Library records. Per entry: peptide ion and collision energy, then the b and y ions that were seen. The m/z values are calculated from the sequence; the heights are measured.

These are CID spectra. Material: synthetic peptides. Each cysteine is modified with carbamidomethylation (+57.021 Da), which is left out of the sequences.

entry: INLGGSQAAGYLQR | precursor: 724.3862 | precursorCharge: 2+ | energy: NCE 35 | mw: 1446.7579
# m/z (Th)	relative abundance	annotation
636.346	1000	y5
707.383	910	y6
610.823	860	y12++
778.421	590	y7
1107.554	570	y11
416.262	380	y3
1050.533	290	y10
906.479	260	y8
579.325	230	y4
1032.511	210	b11
812.426	180	b9
993.511	170	y9
303.178	130	y2
670.352	130	b7
1220.638	130	y12
228.134	110	b2
741.389	110	b8
1145.595	90	b12
1273.654	90	b13
667.844	80	y13++
341.218	70	b3
525.770	70	y10++
542.293	60	b6
869.448	60	b10
398.240	50	b4
455.261	40	b5
554.281	30	y11++
453.743	20	y8++
497.259	20	y9++
$$$$

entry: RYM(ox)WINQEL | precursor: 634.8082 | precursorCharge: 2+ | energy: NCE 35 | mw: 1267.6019
# m/z (Th)	relative abundance	annotation
569.261	1000	b8++
766.370	470	b5
503.246	240	y4
1008.472	160	b7
504.740	120	b7++
880.413	120	b6
467.207	110	b3
616.330	60	y5
653.286	60	b4
802.409	60	y6
261.145	30	y2
389.203	30	y3
1137.515	20	b8
320.172	10	b2
383.689	10	b5++
$$$$

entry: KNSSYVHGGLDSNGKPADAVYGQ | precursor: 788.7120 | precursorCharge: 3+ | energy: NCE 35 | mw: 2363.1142
# m/z (Th)	relative abundance	annotation
999.487	1000	b20++
1081.019	590	b21++
1109.530	540	b22++
1118.517	230	y22++
949.953	120	b19++
367.161	110	y3
580.273	110	b5
772.876	110	b15++
914.435	100	b18++
820.384	80	y8
680.318	60	b13++
816.400	60	b7
1119.543	60	y11
603.791	50	y12++
679.341	50	b6
821.403	40	b16++
843.398	40	y17++
1206.575	40	y12
661.305	30	y13++
746.357	30	y15++
774.868	30	y16++
856.921	30	b17++
1061.495	30	y21++
1158.554	30	b11
408.704	20	b7++
466.230	20	y4
522.267	20	b10++
537.267	20	y5
623.297	20	b12++
652.294	20	y6
708.829	20	b14++
723.331	20	y7
873.421	20	b8
892.932	20	y18++
948.479	20	y9
974.463	20	y19++
1005.500	20	y10
1017.979	20	y20++
1043.527	20	b10
717.847	10	y14++
930.443	10	b9
1321.602	10	y13
$$$$

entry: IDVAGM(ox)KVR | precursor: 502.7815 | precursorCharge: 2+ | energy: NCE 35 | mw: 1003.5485
# m/z (Th)	relative abundance	annotation
388.726	1000	y7++
446.239	288	y8++
606.339	247	y5
677.376	247	y6
776.445	110	y7
339.192	96	y6++
229.118	68	b2
328.187	68	b3
830.444	55	b8
175.119	41	y1
402.282	41	y3
549.318	41	y4
274.187	27	y2
303.673	27	y5++
399.224	27	b4
891.472	27	y8
603.281	14	b6
$$$$

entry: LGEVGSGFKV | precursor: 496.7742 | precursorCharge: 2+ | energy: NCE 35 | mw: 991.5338
# m/z (Th)	relative abundance	annotation
594.325	1000	y6
438.235	470	b9++
693.393	450	y7
300.155	370	b3
399.224	370	b4
747.367	270	b8
879.457	230	y9
822.436	220	y8
875.462	220	b9
537.303	180	y5
246.181	170	y2
171.113	160	b2
450.271	150	y4
456.245	70	b5
543.277	70	b6
393.250	60	y3
411.721	40	y8++
440.232	20	y9++
600.299	20	b7
$$$$

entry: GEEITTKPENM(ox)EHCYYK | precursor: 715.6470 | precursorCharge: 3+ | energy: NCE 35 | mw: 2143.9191
# m/z (Th)	relative abundance	annotation
858.871	1000	y13++
915.413	390	y14++
693.776	350	y10++
808.348	300	y12++
979.935	250	y15++
757.824	140	y11++
316.114	120	b3
999.914	80	b16++
688.306	60	b12++
759.388	60	b7
580.729	50	y8++
633.270	50	y4
429.198	40	b4
530.246	40	b5
770.329	40	y5
985.484	40	b9
1386.545	40	y10
899.372	30	y6
918.382	30	b15++
385.668	20	y5++
473.239	20	y3
631.293	20	b6
836.851	20	b14++
310.176	10	y2
317.139	10	y4++
756.835	10	b13++
$$$$

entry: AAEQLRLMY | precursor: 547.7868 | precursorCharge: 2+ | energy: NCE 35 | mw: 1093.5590
# m/z (Th)	relative abundance	annotation
913.492	1000	b8
457.250	810	b8++
782.452	420	b7
182.081	290	y1
582.307	290	y4
669.368	250	b6
476.750	170	y7++
513.267	150	b5
695.391	150	y5
313.122	130	y2
823.449	120	y6
391.730	100	b7++
426.206	90	y3
952.492	60	y7
400.183	50	b4
512.268	50	y8++
272.124	40	b3
412.228	30	y6++
335.188	20	b6++
$$$$

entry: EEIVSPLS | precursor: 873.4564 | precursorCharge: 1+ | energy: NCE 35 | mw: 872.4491
# m/z (Th)	relative abundance	annotation
558.277	1000	b5
768.414	990	b7
403.219	800	y4
316.187	680	y3
502.287	290	y5
615.371	170	y6
372.177	110	b3
655.330	110	b6
471.245	80	b4
259.092	40	b2
$$$$

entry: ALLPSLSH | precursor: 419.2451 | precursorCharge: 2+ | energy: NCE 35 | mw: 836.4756
# m/z (Th)	relative abundance	annotation
540.278	1000	y5
298.213	540	b3
653.362	360	y6
327.184	330	y6++
185.128	260	b2
270.642	30	y5++
$$$$

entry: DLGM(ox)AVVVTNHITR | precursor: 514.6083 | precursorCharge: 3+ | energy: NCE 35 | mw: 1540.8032
# m/z (Th)	relative abundance	annotation
657.353	1000	y12++
555.325	100	y10++
229.118	80	b2
470.272	80	y8++
628.843	70	y11++
420.738	60	y7++
286.140	40	b3
371.204	30	y6++
433.175	30	b4
504.212	20	b5
603.281	20	b6
640.353	20	y5
741.400	10	y6
801.417	10	b8
840.469	10	y7
$$$$

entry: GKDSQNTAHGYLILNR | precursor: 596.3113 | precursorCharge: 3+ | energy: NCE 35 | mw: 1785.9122
# m/z (Th)	relative abundance	annotation
801.405	1000	y14++
743.892	310	y13++
802.369	310	b8
848.499	260	y7
493.283	180	y8++
579.325	170	y10++
628.414	160	y5
470.218	130	b9++
636.802	130	b12++
515.330	120	y4
580.260	120	b11++
402.246	70	y3
693.344	70	b13++
791.477	70	y6
498.728	60	b10++
516.241	50	b5
700.376	50	y12++
528.801	40	y9++
985.558	40	y8
186.124	30	b2
301.151	30	b3
731.332	30	b7
749.886	30	b14++
388.183	20	b4
424.753	20	y7++
630.284	20	b6
806.908	20	b15++
289.162	10	y2
$$$$

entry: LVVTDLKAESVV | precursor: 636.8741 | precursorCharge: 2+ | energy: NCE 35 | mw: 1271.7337
# m/z (Th)	relative abundance	annotation
578.335	1000	b11++
1060.589	580	y10
969.562	490	b9
528.303	450	b5
1056.594	400	b10
961.520	370	y9
860.472	200	y8
641.387	190	b6
1155.662	190	b11
312.228	170	b3
745.445	170	y7
213.160	160	b2
580.332	160	y11++
530.798	150	y10++
504.266	120	y5
304.187	100	y3
769.482	100	b7
413.276	80	b4
485.284	70	b9++
840.519	70	b8
217.155	50	y2
385.245	30	b7++
433.229	30	y4
481.264	30	y9++
$$$$

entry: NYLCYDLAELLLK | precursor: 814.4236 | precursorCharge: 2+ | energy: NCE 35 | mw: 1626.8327
# m/z (Th)	relative abundance	annotation
1237.650	1000	y10
1350.734	670	y11
1077.619	570	y9
391.198	370	b3
914.556	330	y8
675.870	300	y11++
686.445	220	y6
615.408	190	y5
278.114	150	b2
373.281	140	y3
486.365	120	y4
551.228	110	b4
757.402	110	y12++
1368.650	100	b11
799.529	90	y7
1013.440	80	b8
1142.482	80	b9
1255.566	80	b10
1481.734	80	b12
714.292	70	b5
942.403	60	b7
619.328	40	y10++
260.197	30	y2
829.319	30	b6
$$$$